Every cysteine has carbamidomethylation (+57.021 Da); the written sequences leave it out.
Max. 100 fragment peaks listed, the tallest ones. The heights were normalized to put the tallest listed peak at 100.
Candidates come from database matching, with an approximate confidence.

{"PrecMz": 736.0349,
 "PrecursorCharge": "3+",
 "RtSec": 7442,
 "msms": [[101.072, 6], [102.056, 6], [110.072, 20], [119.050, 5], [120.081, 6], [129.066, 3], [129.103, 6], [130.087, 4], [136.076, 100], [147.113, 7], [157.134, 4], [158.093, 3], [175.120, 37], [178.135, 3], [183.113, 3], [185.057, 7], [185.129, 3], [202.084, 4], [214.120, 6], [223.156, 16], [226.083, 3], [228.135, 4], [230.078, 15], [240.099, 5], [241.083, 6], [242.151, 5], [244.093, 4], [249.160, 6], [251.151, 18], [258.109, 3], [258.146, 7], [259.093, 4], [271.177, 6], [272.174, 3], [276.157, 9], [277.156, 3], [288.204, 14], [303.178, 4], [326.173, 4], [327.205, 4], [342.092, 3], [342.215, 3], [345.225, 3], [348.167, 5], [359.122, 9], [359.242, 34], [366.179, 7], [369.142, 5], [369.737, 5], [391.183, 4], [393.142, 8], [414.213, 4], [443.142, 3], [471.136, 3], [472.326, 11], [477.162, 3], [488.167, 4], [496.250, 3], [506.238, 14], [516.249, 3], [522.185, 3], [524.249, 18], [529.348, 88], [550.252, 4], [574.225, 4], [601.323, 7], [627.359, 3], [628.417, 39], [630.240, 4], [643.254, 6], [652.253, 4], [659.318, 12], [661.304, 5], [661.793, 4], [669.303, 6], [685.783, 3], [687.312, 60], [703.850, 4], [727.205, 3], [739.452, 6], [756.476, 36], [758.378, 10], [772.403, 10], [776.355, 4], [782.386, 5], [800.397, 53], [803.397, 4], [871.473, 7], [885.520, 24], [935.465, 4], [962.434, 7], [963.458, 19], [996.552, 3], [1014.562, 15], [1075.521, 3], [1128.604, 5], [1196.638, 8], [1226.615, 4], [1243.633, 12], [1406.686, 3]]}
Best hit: HIDSAYLYN[+0.9840]NEEQVGLAIR (90%); or HIDSAYLYNN[+0.9840]EEQVGLAIR (5%)
These differ only in where the modification sits.
Elemental formula: C97H148N26O33; Calculated mass: 2205.0702 Da; Matched intensity: 80%; Bonds covered: 16 of 18; Stretches of unproven order: H1-I2, S4-A5
Fragment assignments, taking the likeliest candidate: 101.072 is immonium Q, 102.056 is immonium E, 110.072 is immonium H, 136.076 is immonium Y, 157.134 is internal LA-CO, 158.093 is y1-NH3, 175.120 is y1, 185.129 is internal LA, 202.084 is internal N[+0.9840]N-CO, 223.156 is a2, 226.083 is internal NE-H2O, 228.135 is internal QV, 230.078 is internal N[+0.9840]N, 240.099 is internal EQ-H2O, 241.083 is internal EE-H2O, 242.151 is internal GLA, 244.093 is internal NE, 249.160 is internal YL-CO, 251.151 is b2, 258.109 is internal EQ, 259.093 is internal EE, 271.177 is y2-NH3, 277.156 is internal YL, 288.204 is y2, 342.215 is y3-NH3, 348.167 is b3-H2O, 359.122 is internal N[+0.9840]NE, 359.242 is y3, 366.179 is b3, 393.142 is internal YN[+0.9840]N, 472.326 is y4, 488.167 is internal N[+0.9840]NEE, 496.250 is a5, 506.238 is b5-H2O, 522.185 is internal YN[+0.9840]NE, 524.249 is b5, 529.348 is y5, 628.417 is y6, 659.318 is a6, 669.303 is b6-H2O, 687.312 is b6, 703.850 is y12(2+), 739.452 is y7-NH3, 756.476 is y7, 772.403 is a7, 782.386 is b7-H2O, 800.397 is b7, 885.520 is y8, 935.465 is a8, 963.458 is b8, 996.552 is y9-H2O, 1014.562 is y9, 1128.604 is y10, 1226.615 is y11-NH3, 1243.633 is y11, 1406.686 is y12

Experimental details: organism=Homo sapiens. Conditions of this sample: method: Q Exactive, LC-MS/MS. Protease: trypsin. Fragmentation was carried out by HCD.